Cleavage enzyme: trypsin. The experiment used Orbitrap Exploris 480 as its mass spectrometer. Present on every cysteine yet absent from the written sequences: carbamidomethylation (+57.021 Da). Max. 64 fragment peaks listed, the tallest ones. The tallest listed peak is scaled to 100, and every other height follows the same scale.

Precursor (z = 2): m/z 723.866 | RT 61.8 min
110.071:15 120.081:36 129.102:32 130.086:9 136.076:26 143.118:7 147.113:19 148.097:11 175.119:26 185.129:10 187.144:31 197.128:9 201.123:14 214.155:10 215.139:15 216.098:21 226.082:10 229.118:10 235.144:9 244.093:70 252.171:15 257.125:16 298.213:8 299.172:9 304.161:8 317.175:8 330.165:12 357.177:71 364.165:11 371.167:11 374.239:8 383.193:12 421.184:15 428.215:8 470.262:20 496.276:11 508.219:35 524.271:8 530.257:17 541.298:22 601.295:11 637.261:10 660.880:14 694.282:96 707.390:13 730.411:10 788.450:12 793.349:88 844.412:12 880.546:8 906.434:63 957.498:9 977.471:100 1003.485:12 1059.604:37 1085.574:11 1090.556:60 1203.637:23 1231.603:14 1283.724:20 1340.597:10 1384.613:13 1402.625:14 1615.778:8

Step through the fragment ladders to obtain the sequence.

The precursor's neutral mass is 1445.717 Da, given m/z 723.866 and charge 2+.

For the y series, read from the C-terminus and start from water plus a proton (19.018):
y1 147.113: +128.095 = K
y3 364.165: +217.052 = a gap (could be C(+57.02) + G, in either order)
y4 421.184: +57.019 = G
y5 508.219: +87.035 = S
y6 637.261: +129.042 = E
y7 694.282: +57.021 = G
y8 793.349: +99.067 = V
y9 906.434: +113.085 = L/I
y10 977.471: +71.037 = A
y11 1090.556: +113.085 = L/I
y12 1203.637: +113.081 = L/I
From the last y ion to the whole peptide (MH+): 243.09 = a gap (could be D + Q, or E + N, or G + W, in either order)

b ions, from the N-terminus, starting at a proton (1.007):
b2 244.093: +243.086 = a gap (could be D + Q, or E + N, or G + W, in either order)
b3 357.177: +113.084 = L/I
b4 470.262: +113.085 = L/I
b5 541.298: +71.036 = A

Result: [243.086 Da]LLALVGESG[217.052 Da]K, incomplete where a mass is shown. L = Leu or Ile.

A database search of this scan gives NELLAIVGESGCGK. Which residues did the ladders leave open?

243.086: NE, 243.086 by calculation
217.052: C[Carbamidomethyl]G, 217.052 by calculation
Its calculated mass is 1445.718 Da, and the precursor gives 1445.717.

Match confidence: 0.99
Assigned peaks:
  977.471 y10
  694.282 y7
  793.349 y8
  357.177 b3
  244.093 b2
  906.434 y9
  1090.556 y11
  508.219 y5
  129.102 y1-H2O
  1203.637 y12
  541.298 b5
  216.098 a2
  470.262 b4
  147.113 y1
  421.184 y4
  364.165 y3
  226.082 b2-H2O
  185.129 int(LA)
  637.261 y6
  130.086 y1-NH3
  298.213 int(LLA)
  524.271 b5-NH3